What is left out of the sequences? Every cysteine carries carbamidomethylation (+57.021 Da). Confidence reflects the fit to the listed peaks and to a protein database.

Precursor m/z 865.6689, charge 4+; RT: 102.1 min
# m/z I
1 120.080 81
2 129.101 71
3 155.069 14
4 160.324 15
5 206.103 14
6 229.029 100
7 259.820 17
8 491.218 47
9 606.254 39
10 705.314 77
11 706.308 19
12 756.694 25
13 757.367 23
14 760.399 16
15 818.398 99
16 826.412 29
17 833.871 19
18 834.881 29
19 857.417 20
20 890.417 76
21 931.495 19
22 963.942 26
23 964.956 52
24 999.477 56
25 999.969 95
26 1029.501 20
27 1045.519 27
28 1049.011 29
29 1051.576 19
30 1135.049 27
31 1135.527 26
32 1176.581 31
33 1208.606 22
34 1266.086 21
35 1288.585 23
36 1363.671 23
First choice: KPCCYIFPGGRGDSALFAVNGFNILVDGGSDR, 90%
Share of listed intensity explained: 48% | Backbone bonds with an ion: 12 of 31 | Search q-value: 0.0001 | Protein: Microtubule-associated protein 1A (MAP1A, P78559) | Order taken from the database: K1-A15, N20-G21, G28-R32
Fragment matches: 120.080 -> F immonium, 491.218 -> y5, 606.254 -> y6, 705.314 -> y7, 756.694 -> b21 3+, 818.398 -> y8, 833.871 -> b15 2+, 890.417 -> b16 2+, 931.495 -> y9, 963.942 -> b17 2+, 999.477 -> b18 2+, 1045.519 -> y10, 1049.011 -> b19 2+, 1363.671 -> y13

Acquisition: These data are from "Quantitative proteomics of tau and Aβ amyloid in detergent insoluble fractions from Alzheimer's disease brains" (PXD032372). The sample was prepared from Homo sapiens. Recorded for this sample: material: frontal cortex; clinical group: Alzheimer's disease. The proteins were cleaved with Lys-N. Precursors were fragmented using HCD; instrument: Orbitrap Eclipse.